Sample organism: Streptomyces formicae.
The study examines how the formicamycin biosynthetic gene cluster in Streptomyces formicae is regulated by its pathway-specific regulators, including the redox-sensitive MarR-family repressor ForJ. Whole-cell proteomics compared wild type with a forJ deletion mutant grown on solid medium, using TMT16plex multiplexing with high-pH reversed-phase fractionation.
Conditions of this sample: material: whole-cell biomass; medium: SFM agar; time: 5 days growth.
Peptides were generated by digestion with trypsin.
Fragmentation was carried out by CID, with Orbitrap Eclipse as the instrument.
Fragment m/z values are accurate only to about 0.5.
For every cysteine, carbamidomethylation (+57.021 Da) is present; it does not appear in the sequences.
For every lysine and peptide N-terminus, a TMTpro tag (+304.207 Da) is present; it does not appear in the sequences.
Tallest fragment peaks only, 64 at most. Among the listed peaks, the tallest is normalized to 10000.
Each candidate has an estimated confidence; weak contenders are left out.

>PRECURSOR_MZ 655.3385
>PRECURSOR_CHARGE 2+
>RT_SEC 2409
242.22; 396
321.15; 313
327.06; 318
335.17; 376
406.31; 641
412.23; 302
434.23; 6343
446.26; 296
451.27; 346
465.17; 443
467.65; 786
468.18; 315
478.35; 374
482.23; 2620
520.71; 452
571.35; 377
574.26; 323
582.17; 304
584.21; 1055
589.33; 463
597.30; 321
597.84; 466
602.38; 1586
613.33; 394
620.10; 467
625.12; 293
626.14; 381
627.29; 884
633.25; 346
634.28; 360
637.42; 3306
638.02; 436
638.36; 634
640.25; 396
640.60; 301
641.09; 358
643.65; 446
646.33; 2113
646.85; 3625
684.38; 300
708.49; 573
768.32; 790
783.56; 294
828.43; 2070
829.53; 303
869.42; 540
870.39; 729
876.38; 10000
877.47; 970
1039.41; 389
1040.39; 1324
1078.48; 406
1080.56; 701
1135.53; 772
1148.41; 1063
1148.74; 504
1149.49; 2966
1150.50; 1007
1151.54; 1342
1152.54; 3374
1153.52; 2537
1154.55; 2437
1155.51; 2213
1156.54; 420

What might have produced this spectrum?
1. EPAPESYGR: 98%

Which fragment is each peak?
a1	406.31
b1	434.23
y4-NH3	465.17
y4	482.23
a3	574.26
b3-H2O	584.21
b3	602.38
p-H2O++	646.33
b5	828.43
b5 13C	829.53
y8	876.38
y8 13C	877.47
b7	1078.48
b8	1135.53